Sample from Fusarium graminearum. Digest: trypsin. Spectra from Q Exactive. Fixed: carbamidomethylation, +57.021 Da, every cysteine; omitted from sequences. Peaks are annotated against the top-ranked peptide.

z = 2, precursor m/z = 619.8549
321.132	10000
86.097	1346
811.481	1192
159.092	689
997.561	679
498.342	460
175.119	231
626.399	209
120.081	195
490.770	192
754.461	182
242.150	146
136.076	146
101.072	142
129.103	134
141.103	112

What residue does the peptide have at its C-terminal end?
That is arginine (R).

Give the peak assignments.
  175.119 y1
  498.342 y4
  626.399 y5
  754.461 y6
  811.481 y7
  997.561 y8
  242.150 b3
  490.770 y8-17^2
  101.072 a2
  86.097 L/I immonium
  159.092 W immonium

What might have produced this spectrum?
GAIWGQQPLLR - confident, 99%

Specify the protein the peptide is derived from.
L-type lectin-like domain-containing protein (FUG_LOCUS477617, A0A2H3H0E8, Gibberella zeae), residues 73 to 83.

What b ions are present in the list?
b3.

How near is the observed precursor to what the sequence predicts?
The theoretical m/z is 619.8538, which gives an error of +1.7 ppm.